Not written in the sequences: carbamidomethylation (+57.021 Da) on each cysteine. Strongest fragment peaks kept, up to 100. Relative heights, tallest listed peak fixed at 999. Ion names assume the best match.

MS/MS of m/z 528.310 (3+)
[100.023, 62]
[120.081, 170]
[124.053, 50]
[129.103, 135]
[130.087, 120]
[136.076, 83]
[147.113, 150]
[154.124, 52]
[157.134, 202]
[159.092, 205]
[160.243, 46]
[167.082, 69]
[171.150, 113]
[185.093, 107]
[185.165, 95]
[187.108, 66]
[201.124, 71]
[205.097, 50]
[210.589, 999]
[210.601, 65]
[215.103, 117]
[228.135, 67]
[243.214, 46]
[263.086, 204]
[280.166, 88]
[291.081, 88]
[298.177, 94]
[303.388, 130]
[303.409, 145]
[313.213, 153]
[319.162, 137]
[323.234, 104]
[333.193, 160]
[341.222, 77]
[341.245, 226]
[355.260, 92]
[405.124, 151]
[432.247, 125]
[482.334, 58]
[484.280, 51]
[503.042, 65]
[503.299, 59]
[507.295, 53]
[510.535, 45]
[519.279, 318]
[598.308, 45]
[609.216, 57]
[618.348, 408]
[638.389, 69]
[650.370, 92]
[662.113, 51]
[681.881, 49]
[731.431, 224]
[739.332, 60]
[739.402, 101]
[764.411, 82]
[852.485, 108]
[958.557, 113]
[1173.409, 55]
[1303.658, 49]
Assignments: 147.113: y1 | 319.162: y3 | 432.247: y4 | 519.279: y5 | 618.348: y6 | 731.431: y7 | 958.557: y10 | 215.103: b2 | 739.402: b8 | 852.485: b9 | 129.103: y1-H2O | 130.087: y1-NH3 | 187.108: a2 | 228.135: int IGG | 280.166: int PSI-H2O | 298.177: int PSI | 341.222: int IIGG
Best candidate: VDPSIIGGLIVSIGDK (very strong)
Molecular formula: C71H123N17O23 | Calculated monoisotopic mass: 1581.8978 Da | Bonds covered: 9 of 15 | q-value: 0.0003 | Residues whose order the peaks leave open: V1-D2, P3-I6, G14-D15

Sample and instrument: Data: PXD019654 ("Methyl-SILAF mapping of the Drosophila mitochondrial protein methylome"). organism=Drosophila melanogaster. Proteins were cut into peptides with trypsin. Tandem mass spectra were obtained by HCD.